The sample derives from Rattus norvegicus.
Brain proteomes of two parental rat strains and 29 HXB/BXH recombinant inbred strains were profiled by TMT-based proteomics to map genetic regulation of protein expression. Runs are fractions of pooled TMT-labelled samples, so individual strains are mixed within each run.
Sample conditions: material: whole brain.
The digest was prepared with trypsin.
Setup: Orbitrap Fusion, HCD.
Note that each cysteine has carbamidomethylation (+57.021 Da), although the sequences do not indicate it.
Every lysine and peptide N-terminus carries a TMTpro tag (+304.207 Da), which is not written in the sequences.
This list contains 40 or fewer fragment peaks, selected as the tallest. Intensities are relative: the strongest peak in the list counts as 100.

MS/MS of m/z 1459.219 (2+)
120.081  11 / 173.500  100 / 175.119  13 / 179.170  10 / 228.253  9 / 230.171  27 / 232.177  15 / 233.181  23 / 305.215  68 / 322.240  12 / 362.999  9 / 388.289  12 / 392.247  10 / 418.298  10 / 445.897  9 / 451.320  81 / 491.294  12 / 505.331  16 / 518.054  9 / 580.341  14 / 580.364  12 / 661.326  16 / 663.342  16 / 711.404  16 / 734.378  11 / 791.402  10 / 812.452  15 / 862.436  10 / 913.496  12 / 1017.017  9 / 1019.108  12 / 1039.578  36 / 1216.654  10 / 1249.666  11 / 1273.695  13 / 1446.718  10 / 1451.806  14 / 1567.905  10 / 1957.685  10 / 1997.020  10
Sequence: WGDAGAEYVMESTGVFTTMEK (0.99)
Modified residues: only the fixed ones; Calculated mass: 2916.4171 Da; Explained intensity: 39%; Bond coverage: 11 of 20; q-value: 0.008; Neutral mass: 2916.423 Da
Assigned peaks:
y1: 451.320
tag ion: 305.215
b3: 663.342
y3: 711.404
y4: 812.452
y5: 913.496
b1: 491.294
y2: 580.364
imm. F: 120.081
b4: 734.378
b5: 791.402
b6: 862.436
y8: 1216.654